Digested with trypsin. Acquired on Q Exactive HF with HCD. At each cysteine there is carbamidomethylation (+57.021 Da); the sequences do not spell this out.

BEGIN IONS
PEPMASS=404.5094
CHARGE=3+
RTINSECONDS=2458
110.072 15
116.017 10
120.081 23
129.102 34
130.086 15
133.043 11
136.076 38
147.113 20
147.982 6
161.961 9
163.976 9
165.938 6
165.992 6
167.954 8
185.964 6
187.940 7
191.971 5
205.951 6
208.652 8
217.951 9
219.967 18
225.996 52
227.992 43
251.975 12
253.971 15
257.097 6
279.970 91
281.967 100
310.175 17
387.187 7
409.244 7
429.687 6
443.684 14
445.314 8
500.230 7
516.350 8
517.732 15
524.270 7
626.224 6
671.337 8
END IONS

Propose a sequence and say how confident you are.
CQDHFDVYK 0.99

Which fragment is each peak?
- 110.072: imm. H
- 120.081: imm. F
- 129.102: y1-H2O
- 130.086: y1-NH3
- 133.043: a1
- 136.076: imm. Y
- 147.113: y1
- 310.175: y2
- 409.244: y3
- 517.732: y8-NH3 2+
- 524.270: y4
- 671.337: y5

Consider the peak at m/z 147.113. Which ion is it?
m/z 147.113 is due to y1, that is, the last residue (K), charge 1+.